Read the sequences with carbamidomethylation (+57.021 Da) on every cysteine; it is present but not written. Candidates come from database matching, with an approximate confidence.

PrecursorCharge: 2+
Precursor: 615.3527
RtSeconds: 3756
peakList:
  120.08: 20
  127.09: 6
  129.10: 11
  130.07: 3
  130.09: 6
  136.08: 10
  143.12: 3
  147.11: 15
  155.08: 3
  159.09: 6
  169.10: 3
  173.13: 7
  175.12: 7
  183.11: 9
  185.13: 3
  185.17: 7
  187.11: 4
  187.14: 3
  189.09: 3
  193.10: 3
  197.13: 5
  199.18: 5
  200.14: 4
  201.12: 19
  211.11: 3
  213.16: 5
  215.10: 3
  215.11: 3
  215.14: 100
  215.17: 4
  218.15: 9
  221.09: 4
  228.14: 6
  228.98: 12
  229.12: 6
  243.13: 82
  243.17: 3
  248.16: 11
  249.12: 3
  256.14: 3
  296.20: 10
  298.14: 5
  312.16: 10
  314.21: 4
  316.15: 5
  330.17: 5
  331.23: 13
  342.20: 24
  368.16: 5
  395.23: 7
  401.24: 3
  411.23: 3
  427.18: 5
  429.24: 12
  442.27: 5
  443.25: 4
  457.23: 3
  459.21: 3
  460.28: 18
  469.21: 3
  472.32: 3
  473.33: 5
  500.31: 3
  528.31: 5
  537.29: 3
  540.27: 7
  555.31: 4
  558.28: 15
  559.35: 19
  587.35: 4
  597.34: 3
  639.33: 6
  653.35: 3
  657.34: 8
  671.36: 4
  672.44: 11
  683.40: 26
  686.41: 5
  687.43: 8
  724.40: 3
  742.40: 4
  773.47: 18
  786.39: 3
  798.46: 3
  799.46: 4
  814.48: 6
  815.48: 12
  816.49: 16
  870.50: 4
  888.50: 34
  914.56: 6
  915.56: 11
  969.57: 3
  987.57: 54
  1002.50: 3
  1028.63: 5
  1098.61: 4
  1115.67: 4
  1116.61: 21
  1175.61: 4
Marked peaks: {"147.11": "y1 +K", "218.15": "y2 +A", "331.23": "y3 +L", "460.28": "y4 +E", "559.35": "y5 +V", "672.44": "y6 +L", "773.47": "y7 +T", "888.50": "y8 +D", "987.57": "y9 +V", "1116.61": "y10 +E", "243.13": "b2 +IE", "342.20": "b3 +V", "457.23": "b4 +D", "558.28": "b5 +T", "671.36": "b6 +L", "129.10": "y1-H2O", "130.09": "y1-NH3", "200.14": "y2-H2O", "201.12": "y2-NH3", "442.27": "y4-H2O", "443.25": "y4-NH3", "870.50": "y8-H2O", "969.57": "y9-H2O", "1098.61": "y10-H2O", "540.27": "b5-H2O", "653.35": "b6-H2O", "215.14": "a2", "314.21": "a3", "429.24": "a4", "185.13": "int LA", "185.17": "int LV-CO", "187.11": "int VD-CO", "211.11": "int EV-H2O", "213.16": "int LV", "215.10": "int VD", "229.12": "int EV", "298.14": "int VDT-H2O", "312.16": "int DTL-H2O", "316.15": "int VDT", "330.17": "int DTL"}
Putative IDs:
1. IEVDTLVELAK	high
Modified residues: none; Elemental formula: C55H96N12O19; Error: -0.5 ppm; Backbone bonds with an ion: 10 of 10; Measured neutral mass: 1228.691 Da

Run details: Sample conditions: organism: Metallosphaera javensis; material: whole cells; treatment: none (host monoculture). Enzyme used for proteolysis: trypsin. Fragment spectra were generated by HCD and measured on Orbitrap Exploris 480.